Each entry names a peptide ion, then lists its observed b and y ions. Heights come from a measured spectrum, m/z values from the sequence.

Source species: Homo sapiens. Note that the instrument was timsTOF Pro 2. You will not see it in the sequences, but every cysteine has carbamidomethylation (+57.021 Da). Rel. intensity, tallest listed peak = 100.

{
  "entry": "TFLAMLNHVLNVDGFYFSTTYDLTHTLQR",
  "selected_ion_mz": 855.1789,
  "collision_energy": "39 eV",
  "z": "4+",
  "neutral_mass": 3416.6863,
  "mz": [362.207, 433.245, 514.273, 517.309, 570.815, 573.799, 627.837, 654.368, 674.846, 677.371, 718.362, 755.416, 791.897, 868.500, 873.428, 928.471, 946.963, 975.473, 1027.539, 1032.987, 1082.521, 1139.542, 1140.623, 1146.590, 1196.084, 1247.638, 1254.666, 1435.718, 1468.762],
  "int": [56, 74, 38, 43, 60, 34, 36, 56, 61, 32, 45, 36, 100, 37, 13, 39, 91, 53, 40, 31, 36, 54, 25, 41, 40, 7, 58, 26, 25],
  "ion": ["b_3", "b_4", "b_9^2", "y_4", "b_10^2", "y_9^2", "b_11^2", "y_5", "y_11^2", "b_6", "y_12^2", "y_6", "y_13^2", "y_7", "y_14^2", "b_8", "y_15^2", "y_16^2", "b_9", "y_17^2", "y_18^2", "y_19^2", "b_10", "y_9", "y_20^2", "y_10", "b_11", "y_12", "b_13"]
}

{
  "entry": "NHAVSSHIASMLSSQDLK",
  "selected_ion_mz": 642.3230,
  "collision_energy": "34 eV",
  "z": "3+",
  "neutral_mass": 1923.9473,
  "mz": [252.109, 260.197, 323.146, 367.172, 375.224, 422.215, 423.714, 502.749, 568.269, 590.314, 596.279, 624.811, 677.346, 708.861, 733.338, 790.430, 801.911, 833.386, 837.430, 846.422, 921.471, 1008.503, 1079.540, 1192.624, 1416.715],
  "int": [90, 100, 68, 38, 22, 24, 58, 50, 78, 88, 59, 72, 27, 65, 100, 8, 73, 77, 66, 55, 68, 95, 63, 38, 28],
  "ion": ["b_2", "y_2", "b_3", "b_7^2", "y_3", "b_4", "b_8^2", "b_10^2", "b_11^2", "y_5", "b_6", "b_12^2", "y_6", "y_13^2", "b_7", "y_7", "y_15^2", "b_16^2", "y_16^2", "b_8", "y_8", "y_9", "y_10", "y_11", "y_13"]
}

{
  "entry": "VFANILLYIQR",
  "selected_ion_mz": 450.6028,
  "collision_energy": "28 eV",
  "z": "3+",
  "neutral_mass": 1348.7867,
  "mz": [303.178, 432.224, 545.308, 579.325, 692.409, 805.493, 918.577],
  "int": [69, 39, 81, 100, 62, 28, 52],
  "ion": ["y_2", "b_4", "b_5", "y_4", "y_5", "y_6", "y_7"]
}

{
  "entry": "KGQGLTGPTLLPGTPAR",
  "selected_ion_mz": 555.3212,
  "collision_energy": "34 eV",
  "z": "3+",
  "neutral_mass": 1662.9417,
  "mz": [343.209, 420.732, 444.257, 484.288, 501.278, 533.816, 540.314, 585.336, 598.331, 642.357, 711.415, 745.422, 824.499, 840.457, 925.547, 953.541, 1066.625],
  "int": [29, 56, 42, 61, 41, 100, 43, 26, 51, 58, 31, 42, 29, 36, 26, 31, 39],
  "ion": ["y_3", "b_9^2", "y_4", "b_5", "y_5", "b_11^2", "y_11^2", "b_6", "y_6", "b_7", "y_7", "b_16^2", "y_8", "b_9", "y_9", "b_10", "b_11"]
}

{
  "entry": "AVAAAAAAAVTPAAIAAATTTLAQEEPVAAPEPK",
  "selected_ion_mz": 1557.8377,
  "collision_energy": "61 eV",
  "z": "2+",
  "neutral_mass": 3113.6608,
  "mz": [384.224, 455.261, 526.298, 541.298, 597.336, 612.335, 668.373, 711.404, 767.441, 808.456, 868.489, 937.499, 1107.616, 1194.600, 1220.700, 1265.637, 1378.721],
  "int": [63, 43, 49, 86, 49, 73, 37, 100, 81, 38, 76, 84, 35, 48, 37, 38, 48],
  "ion": ["b_5", "b_6", "b_7", "y_5", "b_8", "y_6", "b_9", "y_7", "b_10", "y_8", "b_11", "y_9", "b_14", "y_11", "b_15", "y_12", "y_13"]
}

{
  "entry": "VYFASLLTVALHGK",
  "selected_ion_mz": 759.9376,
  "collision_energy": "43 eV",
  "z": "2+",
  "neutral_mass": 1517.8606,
  "mz": [263.139, 341.193, 410.207, 454.277, 481.245, 525.314, 568.277, 624.383, 681.361, 725.430, 838.515, 895.492, 951.599, 994.561, 1038.631, 1065.598, 1109.668, 1178.682, 1256.736],
  "int": [45, 33, 75, 59, 36, 24, 22, 56, 36, 100, 68, 20, 13, 23, 64, 9, 25, 16, 26],
  "ion": ["b_2", "y_3", "b_3", "y_4", "b_4", "y_5", "b_5", "y_6", "b_6", "y_7", "y_8", "b_8", "y_9", "b_9", "y_10", "b_10", "y_11", "b_11", "y_12"]
}

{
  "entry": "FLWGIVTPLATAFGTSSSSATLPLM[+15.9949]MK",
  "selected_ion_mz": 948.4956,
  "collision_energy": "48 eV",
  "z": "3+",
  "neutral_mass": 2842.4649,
  "mz": [261.160, 425.189, 447.239, 504.261, 504.267, 538.273, 617.345, 635.326, 716.413, 748.410, 817.461, 849.457, 920.494, 1007.526, 1014.013, 1027.598, 1094.558, 1098.635, 1181.590, 1268.622, 1270.719, 1369.670, 1426.692, 1575.857],
  "int": [18, 34, 38, 34, 56, 25, 34, 100, 53, 22, 19, 24, 4, 31, 39, 11, 43, 32, 28, 18, 18, 18, 26, 4],
  "ion": ["b_2", "y_3", "b_3", "b_4", "y_9^2", "y_4", "b_5", "y_5", "b_6", "y_6", "b_7", "y_7", "y_8", "y_9", "y_20^2", "b_9", "y_10", "b_10", "y_11", "y_12", "b_12", "y_13", "y_14", "b_15"]
}

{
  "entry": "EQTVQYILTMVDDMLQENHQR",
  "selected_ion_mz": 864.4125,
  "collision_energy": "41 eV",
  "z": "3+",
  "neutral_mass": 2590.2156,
  "mz": [258.108, 303.178, 359.156, 440.236, 554.279, 586.283, 683.322, 692.817, 749.346, 758.338, 808.861, 811.381, 865.403, 921.945, 924.465, 1003.477, 1055.505, 1067.506, 1117.041, 1167.564, 1170.532, 1285.559, 1306.671, 1384.627, 1515.668, 1616.716],
  "int": [47, 87, 39, 65, 37, 54, 30, 32, 4, 37, 36, 23, 66, 68, 30, 45, 39, 96, 21, 100, 30, 10, 25, 29, 9, 8],
  "ion": ["b_2", "y_2", "b_3", "y_3", "y_4", "b_5", "y_5", "y_11^2", "b_6", "y_12^2", "y_13^2", "y_6", "y_14^2", "y_15^2", "y_7", "y_16^2", "y_8", "y_17^2", "y_18^2", "y_19^2", "y_9", "y_10", "b_11", "y_11", "y_12", "y_13"]
}